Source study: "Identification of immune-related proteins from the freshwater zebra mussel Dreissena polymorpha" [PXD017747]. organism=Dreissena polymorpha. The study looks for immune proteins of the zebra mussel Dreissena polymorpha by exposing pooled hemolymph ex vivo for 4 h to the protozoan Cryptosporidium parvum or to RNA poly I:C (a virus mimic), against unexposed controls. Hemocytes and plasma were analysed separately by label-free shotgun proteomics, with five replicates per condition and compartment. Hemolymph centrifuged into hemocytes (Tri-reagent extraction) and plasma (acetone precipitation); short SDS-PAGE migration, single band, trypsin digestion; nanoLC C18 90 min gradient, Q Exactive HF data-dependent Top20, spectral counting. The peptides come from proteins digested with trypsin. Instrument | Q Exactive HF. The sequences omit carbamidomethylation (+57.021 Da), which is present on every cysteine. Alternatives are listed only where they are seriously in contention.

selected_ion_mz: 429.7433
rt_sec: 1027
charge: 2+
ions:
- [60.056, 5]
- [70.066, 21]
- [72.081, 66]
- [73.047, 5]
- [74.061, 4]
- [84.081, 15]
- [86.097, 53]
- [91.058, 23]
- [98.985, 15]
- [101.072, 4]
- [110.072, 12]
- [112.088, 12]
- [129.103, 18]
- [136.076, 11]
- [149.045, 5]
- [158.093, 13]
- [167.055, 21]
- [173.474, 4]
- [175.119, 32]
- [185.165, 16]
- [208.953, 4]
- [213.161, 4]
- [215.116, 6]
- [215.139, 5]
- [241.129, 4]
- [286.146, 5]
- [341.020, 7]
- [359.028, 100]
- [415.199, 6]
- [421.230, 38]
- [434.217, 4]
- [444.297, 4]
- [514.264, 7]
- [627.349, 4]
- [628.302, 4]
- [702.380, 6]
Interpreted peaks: 175.119 is y1; 444.297 is y4; 702.380 is y6; 286.146 is b2; 415.199 is b3; 514.264 is b4; 627.349 is b5; 158.093 is y1-NH3; 215.116 is y2-NH3; 421.230 is p-NH3++; 185.165 is internal VL-CO; 213.161 is internal VL; 72.081 is V immonium; 86.097 is L/I immonium; 112.088 is R-NH3 immonium
Rank 1: REEVLGR (high, 99%)
Molecular formula: C35H63N13O12; Intensity explained: 48%; Protein match: Spectrin alpha chain (DPMN_193545, A0A9D4BBQ2); Protein positions: 22-28